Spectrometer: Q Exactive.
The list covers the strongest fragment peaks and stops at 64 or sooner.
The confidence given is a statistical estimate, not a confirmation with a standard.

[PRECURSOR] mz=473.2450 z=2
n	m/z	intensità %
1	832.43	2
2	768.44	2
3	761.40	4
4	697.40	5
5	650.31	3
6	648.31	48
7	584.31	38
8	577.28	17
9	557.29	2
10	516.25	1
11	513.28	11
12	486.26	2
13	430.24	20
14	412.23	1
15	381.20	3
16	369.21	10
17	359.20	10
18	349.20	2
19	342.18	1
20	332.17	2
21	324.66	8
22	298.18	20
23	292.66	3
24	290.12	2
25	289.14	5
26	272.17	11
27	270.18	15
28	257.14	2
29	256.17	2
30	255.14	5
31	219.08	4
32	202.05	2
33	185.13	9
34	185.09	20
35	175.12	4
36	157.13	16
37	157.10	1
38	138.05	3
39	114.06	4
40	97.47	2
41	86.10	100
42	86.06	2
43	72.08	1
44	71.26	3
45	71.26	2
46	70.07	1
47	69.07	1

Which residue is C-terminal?
Arginine (R)

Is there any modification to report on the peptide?
Yes, this peptide carries acetylation on the N-terminus and carbamidomethylation on C5.

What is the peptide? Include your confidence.
1. [Acetyl]-AAIEC[Carbamidomethyl]LAR [near certain]

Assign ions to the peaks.
a(1) = 86.06, Imm-L/I = 86.10, b(1) = 114.06, a(2) = 157.10, internal-AI-CO = 157.13, y(1) = 175.12, b(2) = 185.09, internal-AI = 185.13, a(3) = 270.18, b(3) = 298.18, y(5)++ = 324.66, y(6)++ = 381.20, internal-IEC[Carbamidomethyl]L = 516.25, y(5) = 648.31, y(6) = 761.40, y(7) = 832.43

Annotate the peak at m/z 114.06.
The annotation at m/z 114.06 is b(1), which stands for the first residue (A), charge 1+.

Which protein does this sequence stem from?
Otoconin-90 (OC90, Q02509), residues 168 to 175.

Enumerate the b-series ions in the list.
b1, b2 and b3.

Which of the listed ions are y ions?
y1, y5, y6 and y7.